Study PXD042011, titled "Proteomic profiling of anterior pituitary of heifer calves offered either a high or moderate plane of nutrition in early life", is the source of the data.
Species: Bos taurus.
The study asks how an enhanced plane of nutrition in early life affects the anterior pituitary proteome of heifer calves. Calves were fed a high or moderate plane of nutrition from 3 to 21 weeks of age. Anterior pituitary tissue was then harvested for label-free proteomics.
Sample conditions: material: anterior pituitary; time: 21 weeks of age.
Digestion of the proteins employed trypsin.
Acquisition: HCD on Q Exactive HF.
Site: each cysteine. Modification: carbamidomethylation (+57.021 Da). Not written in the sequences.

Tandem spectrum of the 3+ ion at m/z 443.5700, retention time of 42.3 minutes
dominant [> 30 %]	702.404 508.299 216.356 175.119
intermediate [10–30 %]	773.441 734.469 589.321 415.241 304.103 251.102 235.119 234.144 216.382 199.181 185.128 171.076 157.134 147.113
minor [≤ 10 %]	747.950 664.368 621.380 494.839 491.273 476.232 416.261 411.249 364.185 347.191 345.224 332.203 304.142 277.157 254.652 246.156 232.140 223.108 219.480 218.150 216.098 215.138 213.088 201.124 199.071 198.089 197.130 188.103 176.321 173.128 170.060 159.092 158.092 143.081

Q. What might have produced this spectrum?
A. NTESYLIPHVR [high]

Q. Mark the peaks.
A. 175.119 is y1, 411.249 is y3, 508.299 is y4, 254.652 is y4^2, 621.380 is y5, 734.469 is y6, 216.098 is b2, 158.092 is y1-NH3, 491.273 is y4-NH3, 198.089 is b2-H2O, 199.071 is b2-NH3, 188.103 is a2, 364.185 is int(SYL)